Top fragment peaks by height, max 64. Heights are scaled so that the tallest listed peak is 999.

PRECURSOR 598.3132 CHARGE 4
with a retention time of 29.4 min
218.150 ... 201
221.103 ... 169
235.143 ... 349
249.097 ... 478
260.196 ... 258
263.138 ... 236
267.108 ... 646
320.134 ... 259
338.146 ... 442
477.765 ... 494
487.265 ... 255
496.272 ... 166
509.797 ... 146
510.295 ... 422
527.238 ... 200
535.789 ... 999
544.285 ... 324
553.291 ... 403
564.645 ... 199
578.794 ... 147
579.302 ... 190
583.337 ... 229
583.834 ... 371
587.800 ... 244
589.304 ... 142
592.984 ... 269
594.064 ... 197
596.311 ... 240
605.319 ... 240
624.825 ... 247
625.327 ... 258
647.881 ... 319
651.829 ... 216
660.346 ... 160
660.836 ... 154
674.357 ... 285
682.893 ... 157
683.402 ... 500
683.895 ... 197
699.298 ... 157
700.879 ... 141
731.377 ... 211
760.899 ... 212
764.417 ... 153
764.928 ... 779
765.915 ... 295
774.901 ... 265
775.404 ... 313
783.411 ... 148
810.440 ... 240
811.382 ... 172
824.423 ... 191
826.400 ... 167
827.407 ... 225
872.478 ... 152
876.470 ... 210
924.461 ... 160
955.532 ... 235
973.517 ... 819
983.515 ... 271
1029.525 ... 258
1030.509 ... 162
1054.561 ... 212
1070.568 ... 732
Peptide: EHAPIRSSLNSQPPTEEKEIK (prob. 90%)
Modifications: none | Error: -0.0 ppm | Explained intensity: 37% | Cleavages seen: 8 of 20 | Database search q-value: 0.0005 | Protein: E3 ubiquitin-protein ligase MYCBP2 (Mycbp2, Q7TPH6) | Taxon: Mus musculus | Precursor neutral mass: 2389.224 Da | Stretches of unproven order: E1-H2, P4-L9, S11-Q12, T15-E19, I20-K21
What each peak is: y2 (260.196), y7 (876.470), y8 (973.517), y8++ (487.265), y9 (1070.568), y9++ (535.789), b2 (267.108), b3 (338.146), b9++ (496.272), b10++ (553.291), b12++ (660.836), b2-H2O (249.097), b3-H2O (320.134), b10-H2O++ (544.285), b11-H2O++ (587.800), b12-H2O++ (651.829), precursor-NH3++++ (594.064)

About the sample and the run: Organism(s): Mus musculus. Recorded for this sample: strain: NRAS-mutated mouse melanoma cells; material: cultured melanoma cells; medium: HAM F-12 with 10% fetal bovine serum; extract: anti-ARAF immunoprecipitation, on-bead tryptic digest. Protease: trypsin. How were the spectra acquired? On Q Exactive HF-X, using HCD.